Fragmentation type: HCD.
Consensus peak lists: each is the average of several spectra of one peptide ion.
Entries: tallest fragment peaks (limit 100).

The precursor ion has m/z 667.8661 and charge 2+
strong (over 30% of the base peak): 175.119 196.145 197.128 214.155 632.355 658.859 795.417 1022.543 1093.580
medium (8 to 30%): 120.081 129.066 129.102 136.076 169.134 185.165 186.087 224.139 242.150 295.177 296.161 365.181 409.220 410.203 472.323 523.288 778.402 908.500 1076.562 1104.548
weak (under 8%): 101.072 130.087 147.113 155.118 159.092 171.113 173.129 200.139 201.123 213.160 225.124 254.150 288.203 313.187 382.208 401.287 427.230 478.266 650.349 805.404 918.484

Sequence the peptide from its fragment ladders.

Precursor (2+) at m/z 667.8661: neutral mass 1333.718 Da.

From a start of water plus a proton (19.018), the y ions read from the C-terminal end:
y1 175.119: +156.101 = R
y2 288.203: +113.084 = L/I
y3 401.287: +113.084 = L/I
y4 472.323: +71.036 = A
y ion 632.355: +160.032 = possibly C + G
y ion 795.417: +163.062 = Y
y ion 908.500: +113.083 = L/I
y ion 1022.543: +114.043 = N
y ion 1093.580: +71.037 = A
From the last y ion to the whole peptide (MH+): 241.14 = possibly L/I + Q

b series read N-terminus first; origin at a proton (1.007):
b2 242.150: +241.143 = possibly L/I + Q
b3 313.187: +71.037 = A
b4 427.230: +114.043 = N

That gives [241.143 Da]ANLY[160.032 Da]ALLR; these steps do not settle the rest. I and L are not distinguished.

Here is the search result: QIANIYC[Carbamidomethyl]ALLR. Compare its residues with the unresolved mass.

QI accounts for the 241.143 gap (calc. 241.143).
C[Carbamidomethyl] accounts for the 160.032 gap (calc. 160.031).
The peptide's calculated mass is 1333.718 Da.

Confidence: 0.99
Labelled peaks:
101.072: a1
136.076: imm(Y)
175.119: y1
186.087: int(AN)
214.155: a2
224.139: b2-18
225.124: b2-17
242.150: b2
288.203: y2
295.177: b3-18
296.161: b3-17
313.187: b3
401.287: y3
409.220: b4-18
410.203: b4-17
427.230: b4
472.323: y4
523.288: b5-17
632.355: y5
658.859: parent-18^2+
795.417: y6
908.500: y7
1022.543: y8
1076.562: y9-17
1093.580: y9